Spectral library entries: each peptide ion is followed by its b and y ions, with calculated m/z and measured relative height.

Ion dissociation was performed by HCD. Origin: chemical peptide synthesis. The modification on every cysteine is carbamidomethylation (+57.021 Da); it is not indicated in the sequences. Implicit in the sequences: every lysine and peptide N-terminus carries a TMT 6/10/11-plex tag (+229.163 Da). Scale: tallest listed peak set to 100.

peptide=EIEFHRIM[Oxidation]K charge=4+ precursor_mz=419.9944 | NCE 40
310.523 7 y5^3
347.861 1 b6^3
359.213 100 b1
359.546 1 y6^3
376.276 11 y1
396.752 7 y4^2
465.281 15 y5^2
472.297 45 b2
521.288 2 b6^2
523.311 1 y2
538.815 5 y6^2
601.339 23 b3
603.337 2 y7^2
636.395 2 y3
748.408 3 b4

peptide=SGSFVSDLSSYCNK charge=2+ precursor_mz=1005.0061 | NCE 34
317.202 38 b1
376.276 77 y1
461.256 39 b3
490.319 29 y2
608.324 71 b4
650.349 42 y3
707.393 60 b5
794.425 25 b6
813.413 29 y4
900.445 43 y5
909.452 100 b7
987.477 43 y6
1022.536 30 b8
1100.561 74 y7
1109.568 29 b9
1196.600 13 b10
1215.588 16 y8
1302.620 52 y9

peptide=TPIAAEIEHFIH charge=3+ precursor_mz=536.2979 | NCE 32
156.077 74 y1
269.161 17 y2
277.148 15 y4^2
331.218 44 b1
398.211 23 y6^2
416.229 19 y3
462.732 11 y7^2
498.251 14 y8^2
541.355 67 b3
553.288 33 y4
596.332 37 b9^2
612.392 100 b4
669.866 24 b10^2
682.331 31 y5
683.429 53 b5
726.408 16 b11^2
795.415 28 y6
812.472 91 b6
924.457 21 y7
995.495 16 y8
1054.598 30 b8
1066.532 11 y9

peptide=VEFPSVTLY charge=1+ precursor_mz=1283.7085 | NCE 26
329.239 14 b1
458.281 39 b2
605.350 100 b3
679.366 20 y6
702.402 9 b4
789.434 23 b5
826.435 14 y7
888.503 80 b6
955.477 5 y8
989.551 65 b7
1102.635 88 b8

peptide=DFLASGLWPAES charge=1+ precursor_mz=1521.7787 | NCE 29
345.197 4 b1
403.182 9 y4
492.266 5 b2
589.262 6 y5
605.350 15 b3
676.387 22 b4
763.419 16 b5
820.440 25 b6
933.524 91 b7
1119.604 100 b8
1216.656 2 b9
1287.693 6 b10
1416.736 11 b11

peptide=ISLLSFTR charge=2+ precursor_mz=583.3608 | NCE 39
175.119 100 y1
276.167 11 y2
343.254 46 b1
423.235 6 y3
430.286 31 b2
510.267 10 y4
543.370 53 b3
623.351 11 y5
656.454 43 b4
736.435 8 y6
743.486 42 b5
823.467 43 y7
890.555 8 b6
991.603 11 b7

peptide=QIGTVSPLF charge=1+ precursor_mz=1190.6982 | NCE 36
279.170 3 y2
358.229 99 b1
376.223 6 y3
463.255 2 y4
471.313 35 b2
528.334 45 b3
629.382 100 b4
728.450 37 b5
815.482 31 b6
912.535 2 b7
1025.619 2 b8

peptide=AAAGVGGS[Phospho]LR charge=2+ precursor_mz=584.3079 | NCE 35
175.119 100 y1
288.203 79 y2
301.207 34 b1
372.244 29 b2
443.282 24 b3
500.303 50 b4
599.371 41 b5
656.393 23 b6
713.414 14 b7

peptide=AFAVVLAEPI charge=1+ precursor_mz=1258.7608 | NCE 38
229.155 5 y2
301.207 26 b1
448.276 40 b2
519.313 99 b3
618.381 100 b4
717.450 65 b5
830.534 29 b6
901.571 11 b7
1030.613 3 b8

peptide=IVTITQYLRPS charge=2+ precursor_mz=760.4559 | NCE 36
203.103 40 y2
343.254 100 b1
359.204 9 y3
442.323 43 b2
472.288 5 y4
543.370 28 b3
635.351 6 y5
656.454 23 b4
659.408 59 b9^2
707.935 6 b10^2
757.502 13 b5
763.410 5 y6
864.457 13 y7
885.561 18 b6
977.541 8 y8
1048.624 10 b7
1078.589 23 y9
1161.708 5 b8
1177.658 39 y10

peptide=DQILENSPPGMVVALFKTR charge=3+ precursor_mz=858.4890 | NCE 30
175.119 12 y1
276.167 4 y2
345.197 23 b1
390.750 2 y4^2
473.256 25 b2
482.811 5 y6^2
532.345 10 y7^2
581.879 5 y8^2
586.340 43 b3
633.424 4 y3
647.399 2 y9^2
699.424 37 b4
724.436 17 y11^2
772.963 100 y12^2
780.493 11 y4
816.479 14 y13^2
828.466 33 b5
873.500 11 y14^2
893.577 10 y5
938.022 11 y15^2
942.509 27 b6
964.614 24 y6
994.564 16 y16^2
1029.541 57 b7
1051.106 4 y17^2
1063.682 22 y7
1115.135 3 y18^2
1162.751 8 y8
1200.174 5 b18^2
1350.813 6 y10
1447.866 17 y11
1544.918 9 y12